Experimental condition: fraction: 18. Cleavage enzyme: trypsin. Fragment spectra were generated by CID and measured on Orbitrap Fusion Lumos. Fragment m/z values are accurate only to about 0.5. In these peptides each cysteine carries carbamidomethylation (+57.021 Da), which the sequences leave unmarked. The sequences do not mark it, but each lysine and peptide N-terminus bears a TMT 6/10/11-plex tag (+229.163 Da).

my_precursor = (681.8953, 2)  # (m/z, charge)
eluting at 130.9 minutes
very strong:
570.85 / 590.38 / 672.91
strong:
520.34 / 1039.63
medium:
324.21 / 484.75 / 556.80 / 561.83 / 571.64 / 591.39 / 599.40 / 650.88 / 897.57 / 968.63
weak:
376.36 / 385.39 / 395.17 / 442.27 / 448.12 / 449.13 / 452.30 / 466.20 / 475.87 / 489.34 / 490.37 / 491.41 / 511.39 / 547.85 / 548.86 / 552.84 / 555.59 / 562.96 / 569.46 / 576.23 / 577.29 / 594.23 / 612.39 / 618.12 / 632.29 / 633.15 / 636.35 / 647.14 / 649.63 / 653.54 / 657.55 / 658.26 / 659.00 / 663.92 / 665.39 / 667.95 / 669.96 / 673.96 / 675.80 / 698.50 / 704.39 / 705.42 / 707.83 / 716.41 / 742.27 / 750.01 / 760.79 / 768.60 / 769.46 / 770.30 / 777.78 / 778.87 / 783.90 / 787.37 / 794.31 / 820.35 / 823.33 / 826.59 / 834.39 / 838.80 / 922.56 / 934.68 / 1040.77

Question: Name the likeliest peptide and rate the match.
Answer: LLLEAQAATGF - very high

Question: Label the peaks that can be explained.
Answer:
y(3)+ 324.21
y(4)+ 395.17
y(5)+ 466.20
b(3)+ 569.46
y(6)-NH3+ 577.29
y(6)+ 594.23
parent-H2O++ 672.91
b(4)+ 698.50
b(5)+ 769.46
b(5)+ isotope 770.30
b(6)+ 897.57
b(7)+ 968.63
b(8)+ 1039.63
b(8)+ isotope 1040.77

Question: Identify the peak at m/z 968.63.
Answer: Assignment for m/z 968.63: b(7)+, i.e. the first 7 residues (LLLEAQA), charge 1+.

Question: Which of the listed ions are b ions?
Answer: b3, b4, b5, b6, b7 and b8.